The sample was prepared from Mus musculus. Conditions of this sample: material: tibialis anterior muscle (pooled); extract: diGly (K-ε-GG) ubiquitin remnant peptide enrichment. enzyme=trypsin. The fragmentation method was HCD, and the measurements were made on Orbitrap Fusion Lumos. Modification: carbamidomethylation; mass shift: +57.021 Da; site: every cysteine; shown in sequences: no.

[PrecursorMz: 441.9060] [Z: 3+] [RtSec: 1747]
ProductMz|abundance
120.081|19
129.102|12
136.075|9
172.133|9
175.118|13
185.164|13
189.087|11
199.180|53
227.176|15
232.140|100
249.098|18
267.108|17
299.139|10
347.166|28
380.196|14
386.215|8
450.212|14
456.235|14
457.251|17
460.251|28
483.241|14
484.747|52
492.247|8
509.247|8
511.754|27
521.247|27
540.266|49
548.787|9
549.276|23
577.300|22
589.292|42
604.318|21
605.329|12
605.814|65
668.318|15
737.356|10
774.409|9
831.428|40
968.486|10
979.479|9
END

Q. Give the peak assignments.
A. 175.12 = y1 +R, 232.14 = y2 +G, 347.17 = y3 +D, 460.25 = y4 +I, 589.29 = y5 +E, 831.43 = y6 +K(+114.04), 968.49 = y7 +H, 484.75 = y7++, 605.81 = y9++ +LE, 227.18 = b2 +LL, 540.27 = y8-H2O++, 199.18 = a2, 249.10 = internal-EH-H2O, 267.11 = internal-EH, 509.25 = internal-EHK(+114.04)

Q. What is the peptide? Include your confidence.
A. LLEHK(+114.04)EIDGR - 99%